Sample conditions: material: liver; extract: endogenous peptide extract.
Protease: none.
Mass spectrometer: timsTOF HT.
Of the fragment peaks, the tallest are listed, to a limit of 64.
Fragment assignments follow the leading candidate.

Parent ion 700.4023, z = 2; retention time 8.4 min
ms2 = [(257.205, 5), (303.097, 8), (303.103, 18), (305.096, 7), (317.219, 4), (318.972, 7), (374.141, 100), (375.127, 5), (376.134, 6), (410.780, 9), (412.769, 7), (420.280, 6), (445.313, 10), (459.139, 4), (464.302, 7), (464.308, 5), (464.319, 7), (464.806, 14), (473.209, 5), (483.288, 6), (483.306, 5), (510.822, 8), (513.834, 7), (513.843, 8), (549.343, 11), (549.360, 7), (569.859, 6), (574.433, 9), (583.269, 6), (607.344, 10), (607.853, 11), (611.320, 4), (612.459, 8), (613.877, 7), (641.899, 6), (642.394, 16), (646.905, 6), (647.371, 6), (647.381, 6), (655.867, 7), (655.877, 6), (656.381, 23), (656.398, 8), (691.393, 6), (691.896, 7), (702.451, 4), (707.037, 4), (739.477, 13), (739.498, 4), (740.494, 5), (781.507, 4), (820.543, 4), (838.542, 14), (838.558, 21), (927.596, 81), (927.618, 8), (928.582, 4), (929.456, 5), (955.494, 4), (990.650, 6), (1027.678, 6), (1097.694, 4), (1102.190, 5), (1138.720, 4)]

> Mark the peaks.
  317.219 y3
  445.313 y4
  927.596 y8
  464.302 y8(2+)
  513.834 y9(2+)
  1097.694 y10
  549.360 y10(2+)
  613.877 y11(2+)
  303.103 b2
  374.141 b3
  473.209 b4
  955.494 b8
  655.877 b11(2+)
  647.371 b11-NH3(2+)
  691.393 parent-H2O(2+)
  691.896 parent-NH3(2+)

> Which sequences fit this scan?
[Acetyl]-MEAVPEKKKKVA
Estimated probability: 99%
Other candidates: none close

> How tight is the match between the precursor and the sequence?
Error -0.3 ppm vs. calculated m/z 700.4025.

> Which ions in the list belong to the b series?
b2, b3, b4, b8 and b11.

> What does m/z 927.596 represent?
Ion y8 is the peak at m/z 927.596: the last 8 residues (PEKKKKVA), charge 1+.